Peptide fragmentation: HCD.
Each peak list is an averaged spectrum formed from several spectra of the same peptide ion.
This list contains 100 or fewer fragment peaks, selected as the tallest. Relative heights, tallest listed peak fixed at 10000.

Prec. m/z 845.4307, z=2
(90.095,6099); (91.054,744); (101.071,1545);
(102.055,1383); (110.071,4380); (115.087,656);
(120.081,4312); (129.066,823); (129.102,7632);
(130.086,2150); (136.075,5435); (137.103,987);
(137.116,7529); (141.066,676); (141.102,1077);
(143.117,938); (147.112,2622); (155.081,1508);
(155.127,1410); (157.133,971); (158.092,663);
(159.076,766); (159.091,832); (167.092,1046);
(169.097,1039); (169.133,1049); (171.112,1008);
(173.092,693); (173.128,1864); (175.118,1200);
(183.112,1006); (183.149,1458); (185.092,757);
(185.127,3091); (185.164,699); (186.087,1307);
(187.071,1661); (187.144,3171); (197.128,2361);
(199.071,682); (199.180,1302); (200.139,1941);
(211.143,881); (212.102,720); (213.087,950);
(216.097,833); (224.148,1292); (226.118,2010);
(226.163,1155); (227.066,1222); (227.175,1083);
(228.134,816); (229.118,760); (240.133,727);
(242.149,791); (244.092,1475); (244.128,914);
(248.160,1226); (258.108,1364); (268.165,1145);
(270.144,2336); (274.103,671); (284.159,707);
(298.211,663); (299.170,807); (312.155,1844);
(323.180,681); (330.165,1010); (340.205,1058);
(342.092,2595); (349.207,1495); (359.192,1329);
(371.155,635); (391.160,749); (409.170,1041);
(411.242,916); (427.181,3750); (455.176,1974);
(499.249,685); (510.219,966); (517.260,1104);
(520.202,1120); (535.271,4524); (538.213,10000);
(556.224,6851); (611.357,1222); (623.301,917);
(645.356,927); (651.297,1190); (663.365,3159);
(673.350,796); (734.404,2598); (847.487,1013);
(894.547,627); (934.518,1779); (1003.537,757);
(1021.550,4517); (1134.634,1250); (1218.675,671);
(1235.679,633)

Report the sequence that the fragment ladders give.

The precursor m/z of 845.4307 at charge 2+ translates to a neutral mass of 1688.847 Da.

Stepping through the y ions from the C-terminus, beginning from water plus a proton (19.018):
y1 147.112: +128.094 = K
y2 248.160: +101.048 = T
y3 349.207: +101.047 = T
y ion 535.271: +186.064 = perhaps W, or A + D, or E + G (order unknown)
y ion 663.365: +128.094 = K
y ion 734.404: +71.039 = A
y ion 847.487: +113.083 = L/I
y ion 934.518: +87.031 = S
y ion 1021.550: +87.032 = S
y ion 1134.634: +113.084 = L/I
y ion 1235.679: +101.045 = T
Between the last y ion and the whole peptide (MH+): 454.18 = unidentified residues

Series: b; read from: N-terminus; start: a proton (1.007):
b ion 227.066: +226.059 = unidentified residues
b ion 342.092: +115.026 = D
b ion 455.176: +113.084 = L/I
b ion 556.224: +101.048 = T

Result: <226.059>DLTLSSLAK<186.064>TTK, incomplete where a mass is shown. Mass does not tell L from I, so L stands for either.

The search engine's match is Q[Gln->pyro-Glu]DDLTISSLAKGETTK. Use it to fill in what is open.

226.059 Da is Q[Gln->pyro-Glu]D, whose residues add up to 226.059.
186.064 Da is GE, whose residues add up to 186.064.
The peptide's calculated mass is 1688.847 Da.

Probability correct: 0.99
Interpreted peaks:
* 147.112 = y1
* 248.160 = y2
* 349.207 = y3
* 535.271 = y5
* 663.365 = y6
* 734.404 = y7
* 847.487 = y8
* 934.518 = y9
* 1021.550 = y10
* 1134.634 = y11
* 1235.679 = y12
* 227.066 = b2
* 342.092 = b3
* 455.176 = b4
* 556.224 = b5
* 129.102 = y1-H2O
* 130.086 = y1-NH3
* 517.260 = y5-H2O
* 645.356 = y6-H2O
* 1003.537 = y10-H2O
* 538.213 = b5-H2O
* 651.297 = b6-H2O
* 199.071 = a2
* 427.181 = a4
* 312.155 = int(DLT-H2O)
* 330.165 = int(DLT)
* 359.192 = int(SSLA)
* 102.055 = immonium E